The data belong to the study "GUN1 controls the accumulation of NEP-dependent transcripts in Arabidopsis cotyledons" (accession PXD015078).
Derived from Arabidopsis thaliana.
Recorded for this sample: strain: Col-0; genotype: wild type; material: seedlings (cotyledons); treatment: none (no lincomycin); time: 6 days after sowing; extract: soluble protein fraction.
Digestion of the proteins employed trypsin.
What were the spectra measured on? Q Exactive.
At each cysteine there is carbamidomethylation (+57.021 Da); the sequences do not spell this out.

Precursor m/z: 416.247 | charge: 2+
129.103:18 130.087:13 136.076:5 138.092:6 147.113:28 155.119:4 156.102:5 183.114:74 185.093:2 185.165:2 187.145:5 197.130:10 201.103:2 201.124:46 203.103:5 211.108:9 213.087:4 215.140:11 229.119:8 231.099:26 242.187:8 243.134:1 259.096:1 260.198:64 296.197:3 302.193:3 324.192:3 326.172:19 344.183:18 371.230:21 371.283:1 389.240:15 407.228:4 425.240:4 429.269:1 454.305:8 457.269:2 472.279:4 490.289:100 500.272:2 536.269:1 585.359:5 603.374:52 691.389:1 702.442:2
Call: EVITELK
Probability correct: 50%
Other possibilities: EVLTELK (prob. 50%)
Peak labels, taking the likeliest candidate: y1-18 = 129.103; y1-17 = 130.087; y1 = 147.113; IT-28 internal = 187.145; IT-18 internal = 197.130; a2 = 201.124; TE-28 internal = 203.103; b2-18 = 211.108; TE-18 internal = 213.087; IT internal = 215.140; b2 = 229.119; TE internal = 231.099; y2-18 = 242.187; EL internal = 243.134; y2 = 260.198; y5^2+ = 302.193; b3-18 = 324.192; ITE-18 internal = 326.172; ITE internal = 344.183; y3-18 = 371.230; y3 = 389.240; b4-18 = 425.240; ITEL internal = 457.269; y4-18 = 472.279; y4 = 490.289; y5-18 = 585.359; y5 = 603.374; y6 = 702.442